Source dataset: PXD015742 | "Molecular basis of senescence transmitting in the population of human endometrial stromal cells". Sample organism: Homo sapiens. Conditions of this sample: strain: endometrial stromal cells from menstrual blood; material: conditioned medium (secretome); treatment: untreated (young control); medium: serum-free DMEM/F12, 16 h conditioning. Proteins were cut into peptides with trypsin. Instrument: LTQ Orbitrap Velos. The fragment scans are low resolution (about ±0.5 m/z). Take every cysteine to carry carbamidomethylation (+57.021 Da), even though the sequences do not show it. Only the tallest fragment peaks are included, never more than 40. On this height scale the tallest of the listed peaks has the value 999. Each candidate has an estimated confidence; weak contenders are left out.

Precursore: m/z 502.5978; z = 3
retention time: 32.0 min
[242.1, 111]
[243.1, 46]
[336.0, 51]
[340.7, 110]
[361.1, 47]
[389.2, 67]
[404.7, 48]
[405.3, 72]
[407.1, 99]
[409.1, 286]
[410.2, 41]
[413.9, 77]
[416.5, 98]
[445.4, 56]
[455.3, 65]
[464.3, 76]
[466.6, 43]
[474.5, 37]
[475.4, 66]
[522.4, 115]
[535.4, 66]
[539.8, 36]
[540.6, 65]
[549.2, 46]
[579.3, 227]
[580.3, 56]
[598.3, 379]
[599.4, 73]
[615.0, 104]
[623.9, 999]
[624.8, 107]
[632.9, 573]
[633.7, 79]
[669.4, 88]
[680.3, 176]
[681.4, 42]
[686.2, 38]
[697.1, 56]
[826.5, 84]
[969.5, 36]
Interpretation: IKPATWETGISM[Oxidation]R (near certain, 99%)
Molecular formula: C66H108N18O20S
Theoretical neutral mass: 1504.7708 Da
Bonds covered: 5 of 12
Protein: Neuropilin-1 (NRP1, O14786)
Location: 406-418
Organism: Homo sapiens
Annotated peaks: 409.1 [y3], 522.4 [y4], 579.3 [y5], 680.3 [y6], 632.9 [y11^2+], 242.1 [b2], 826.5 [b7], 413.9 [b7^2+], 464.3 [b8^2+], 623.9 [y11-H2O^2+], 455.3 [b8-H2O^2+], 669.4 [a6], 580.3 [y5 13C], 681.4 [y6 13C]